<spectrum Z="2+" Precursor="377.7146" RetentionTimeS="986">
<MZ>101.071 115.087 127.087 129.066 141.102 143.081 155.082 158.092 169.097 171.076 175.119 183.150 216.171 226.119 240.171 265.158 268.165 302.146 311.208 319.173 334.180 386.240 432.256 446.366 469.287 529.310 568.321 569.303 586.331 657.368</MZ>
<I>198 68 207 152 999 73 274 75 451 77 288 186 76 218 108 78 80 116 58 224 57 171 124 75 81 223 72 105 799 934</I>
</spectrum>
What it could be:
* PAGPIGSR 0.99
Elemental formula: C32H55N11O10 | Calculated mass: 753.4133 Da | Precursor mass error: +1.7 ppm | Bond coverage: 6 of 7 | Source protein: Collagen type I alpha 2 chain (COL1A2, F6RTI8) | Position in protein: 600-607 | Species: Equus caballus | Measured neutral mass: 753.415 Da | Specificity: one end was not made by the enzyme
Identified fragments:
101.071 → int(AG-CO)
127.087 → int(GP-CO)
129.066 → int(AG)
141.102 → a2
155.082 → int(GP)
158.092 → y1-NH3
169.097 → b2
175.119 → y1
226.119 → b3
265.158 → y5²⁺
268.165 → int(GPI)
302.146 → y3-NH3
319.173 → y3
432.256 → y4
529.310 → y5
568.321 → y6-H2O
569.303 → y6-NH3
586.331 → y6
657.368 → y7

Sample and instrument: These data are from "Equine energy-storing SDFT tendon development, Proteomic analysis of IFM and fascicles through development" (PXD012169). Sample organism: Equus caballus. Experimental condition: material: superficial digital flexor tendon fascicles; time: 1-2 years. The protease used was trypsin. Acquisition was done on Q Exactive.